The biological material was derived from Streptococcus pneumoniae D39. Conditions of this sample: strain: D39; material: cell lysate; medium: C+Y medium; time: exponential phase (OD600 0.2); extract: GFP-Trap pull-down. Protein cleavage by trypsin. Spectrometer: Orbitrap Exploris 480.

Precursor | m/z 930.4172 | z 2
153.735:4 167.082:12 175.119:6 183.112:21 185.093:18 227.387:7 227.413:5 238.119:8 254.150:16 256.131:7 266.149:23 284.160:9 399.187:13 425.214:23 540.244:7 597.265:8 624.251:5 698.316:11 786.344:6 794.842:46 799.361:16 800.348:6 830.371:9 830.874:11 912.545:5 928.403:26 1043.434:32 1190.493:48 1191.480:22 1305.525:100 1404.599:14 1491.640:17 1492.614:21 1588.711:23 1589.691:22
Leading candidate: VTAPSVN(+0.98)FDETTGDYSR (firm, 98%)
Mods: deamidation on N7 | Molecular formula: C79H118N20O32 | Precursor error: -1.2 ppm | Intensity explained: 80% | Cleavages seen: 14 of 16 | Source protein: Large ribosomal subunit protein bL32 (rpmF, Q04I37) | Taxon: Streptococcus pneumoniae | Neutral mass: 1858.820 Da | Stretches of unproven order: V1-T2, Y15-S16
Peak identities:
153.735 4 unassigned
167.082 12 int PS-H2O
175.119 6 y1
183.112 21 b2-H2O
185.093 18 int PS
227.387 7 unassigned
227.413 5 unassigned
238.119 8 int APS-H2O
254.150 16 b3-H2O
256.131 7 int APS
266.149 23 int PSV-H2O
284.160 9 int PSV
399.187 13 int PSVN(+0.98)
425.214 23 y3
540.244 7 y4
597.265 8 y5
624.251 5 unassigned
698.316 11 y6
786.344 6 unassigned
794.842 46 y14++
799.361 16 y7
800.348 6 unassigned
830.371 9 y15++
830.874 11 y15++ isotope
912.545 5 unassigned
928.403 26 y8
1043.434 32 y9
1190.493 48 y10
1191.480 22 unassigned
1305.525 100 y11
1404.599 14 y12
1491.640 17 y13
1492.614 21 unassigned
1588.711 23 unassigned
1589.691 22 unassigned